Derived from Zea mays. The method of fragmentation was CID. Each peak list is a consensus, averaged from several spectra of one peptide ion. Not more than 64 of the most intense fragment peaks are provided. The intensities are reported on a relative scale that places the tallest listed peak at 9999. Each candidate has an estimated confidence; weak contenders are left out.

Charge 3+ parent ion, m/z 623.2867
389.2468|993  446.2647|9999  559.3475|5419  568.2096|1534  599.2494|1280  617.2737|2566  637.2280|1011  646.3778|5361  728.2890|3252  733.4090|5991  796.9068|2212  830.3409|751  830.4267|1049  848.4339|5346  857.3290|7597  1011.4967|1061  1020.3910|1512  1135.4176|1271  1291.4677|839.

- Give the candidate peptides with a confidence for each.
  FAHQDEEYDSSIGITR
Estimated confidence: confident, 99%

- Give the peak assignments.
  y4 446.2647
b7 857.3290
y7 733.4090
y5 559.3475
y6 646.3778
y8 848.4339
b6 728.2890
precursor-18^3+ 617.2737
b9^2+ 568.2096
b8 1020.3910
b5 599.2494
b9 1135.4176
y9 1011.4967
y8-18 830.4267
y3 389.2468
b11-18 1291.4677

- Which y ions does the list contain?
  y3, y4, y5, y6, y7, y8 and y9.

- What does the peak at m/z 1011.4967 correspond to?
  m/z 1011.4967 corresponds to y9, i.e. the last 9 residues (YDSSIGITR), charge 1+.